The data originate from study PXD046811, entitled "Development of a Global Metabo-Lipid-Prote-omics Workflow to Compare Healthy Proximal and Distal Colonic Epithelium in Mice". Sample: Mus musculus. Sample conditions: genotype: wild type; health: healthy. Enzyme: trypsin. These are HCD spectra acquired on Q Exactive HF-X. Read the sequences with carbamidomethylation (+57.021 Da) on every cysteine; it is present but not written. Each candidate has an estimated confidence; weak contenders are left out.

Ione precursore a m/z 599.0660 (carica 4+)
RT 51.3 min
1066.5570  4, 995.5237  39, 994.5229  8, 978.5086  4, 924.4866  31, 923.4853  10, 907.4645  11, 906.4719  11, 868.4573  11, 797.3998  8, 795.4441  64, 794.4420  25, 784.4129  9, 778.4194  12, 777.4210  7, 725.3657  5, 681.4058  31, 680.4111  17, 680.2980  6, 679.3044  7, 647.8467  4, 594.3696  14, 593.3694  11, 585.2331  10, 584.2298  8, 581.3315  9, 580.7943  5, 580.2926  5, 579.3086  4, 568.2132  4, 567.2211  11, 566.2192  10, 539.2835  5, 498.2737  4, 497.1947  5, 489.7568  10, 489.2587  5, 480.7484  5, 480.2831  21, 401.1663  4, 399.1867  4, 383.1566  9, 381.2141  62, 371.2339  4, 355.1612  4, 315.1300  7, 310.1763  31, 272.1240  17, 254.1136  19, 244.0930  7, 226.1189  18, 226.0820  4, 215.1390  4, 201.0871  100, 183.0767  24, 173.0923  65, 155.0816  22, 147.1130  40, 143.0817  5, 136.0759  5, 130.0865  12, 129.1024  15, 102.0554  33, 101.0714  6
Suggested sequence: IESSIQPASSVTNTHVNRPEVK (0.60); or anything else (0.40)
Fragment annotation:
- 147.11: y1
- 102.06: imm E
- 129.10: y1-H2O
- 130.09: y1-NH3
- 868.46: y16++
- 923.49: y17-H2O++
- 784.41: y14++
- 101.07: imm Q
- 579.31: y16+++
- 215.14: a2
- 399.19: b4-H2O
- 647.85: y11++
Likely interfering peptide: AEAEAWYQTK (2+), giving b2 201.09, b3 272.12, b4 401.17, y4 539.28, y5 725.37